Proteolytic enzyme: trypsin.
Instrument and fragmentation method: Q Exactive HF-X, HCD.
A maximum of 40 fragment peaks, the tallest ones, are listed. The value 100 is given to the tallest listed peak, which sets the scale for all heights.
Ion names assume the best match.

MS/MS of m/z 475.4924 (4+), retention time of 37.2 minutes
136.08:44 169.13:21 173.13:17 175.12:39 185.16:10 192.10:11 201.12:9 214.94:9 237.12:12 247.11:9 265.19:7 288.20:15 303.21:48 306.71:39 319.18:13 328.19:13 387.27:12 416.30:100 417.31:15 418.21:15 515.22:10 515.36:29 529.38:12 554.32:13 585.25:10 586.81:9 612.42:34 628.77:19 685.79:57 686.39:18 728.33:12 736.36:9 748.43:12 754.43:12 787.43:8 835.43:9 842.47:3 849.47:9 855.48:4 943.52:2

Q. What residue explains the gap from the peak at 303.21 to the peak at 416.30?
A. Between the peaks lies a gap of 113.09, matching leucine or isoleucine (L/I), for which the residue mass is 113.08.

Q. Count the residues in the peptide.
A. 15 residues long.

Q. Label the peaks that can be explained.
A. y1+ +R = 175.12, y2+ +K = 303.21, y3+ +L = 416.30, y4+ +L = 529.38, y4++ = 265.19, b4+ = 515.22, b9++ = 585.25, b10++ +S = 628.77, b11++ +N = 685.79, immonium Y = 136.08

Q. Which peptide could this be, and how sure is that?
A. DRENYDRGYSNLLKR, 99%

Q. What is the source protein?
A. Probable ATP-dependent RNA helicase DDX5 (Ddx5, Q61656), residues 510 to 524.